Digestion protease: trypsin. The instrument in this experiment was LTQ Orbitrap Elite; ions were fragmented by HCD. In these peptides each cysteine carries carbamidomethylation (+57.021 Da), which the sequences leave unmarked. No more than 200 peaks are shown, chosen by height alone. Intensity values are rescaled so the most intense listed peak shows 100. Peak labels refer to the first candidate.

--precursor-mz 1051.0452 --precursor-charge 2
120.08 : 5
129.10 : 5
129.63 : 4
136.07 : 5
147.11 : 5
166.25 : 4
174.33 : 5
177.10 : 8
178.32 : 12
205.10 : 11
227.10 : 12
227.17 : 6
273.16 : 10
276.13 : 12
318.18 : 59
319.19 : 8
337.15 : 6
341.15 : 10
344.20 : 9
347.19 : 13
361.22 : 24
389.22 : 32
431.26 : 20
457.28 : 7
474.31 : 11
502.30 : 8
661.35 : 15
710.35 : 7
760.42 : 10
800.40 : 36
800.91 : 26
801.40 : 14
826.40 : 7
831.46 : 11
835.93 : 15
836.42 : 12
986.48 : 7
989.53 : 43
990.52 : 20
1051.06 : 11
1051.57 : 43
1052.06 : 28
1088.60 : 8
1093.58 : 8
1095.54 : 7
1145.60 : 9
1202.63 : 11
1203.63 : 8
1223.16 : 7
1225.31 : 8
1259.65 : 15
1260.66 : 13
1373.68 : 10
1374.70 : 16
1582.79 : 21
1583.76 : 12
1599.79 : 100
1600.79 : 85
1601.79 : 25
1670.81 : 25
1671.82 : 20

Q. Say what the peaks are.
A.
y1 147.11
y3 347.19
y6 661.35
y7 760.42
y8 831.46
y10 989.53
y11 1088.60
y12 1145.60
y13 1202.63
y14 1259.65
y15 1373.68
y17 1599.79
y17^2 800.40
y18 1670.81
y18^2 835.93
b2 205.10
b3 318.18
b4 431.26
b5 502.30
y1-H2O 129.10
y17-NH3 1582.79
b12-NH3 1095.54
a2 177.10
a5 474.31
int(PE) 227.10
int(II) 227.17
int(PEN) 341.15
imm. F 120.08
b3 M+1 319.19
y10 M+1 990.52
y13 M+1 1203.63
y14 M+1 1260.66
y17 M+1 1600.79
y17 M+2 1601.79
y18 M+1 1671.82

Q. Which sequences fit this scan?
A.
#1 GFIIAPENGGGVGTAVNSIAEK, probability 0.99

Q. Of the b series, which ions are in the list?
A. b2, b3, b4 and b5.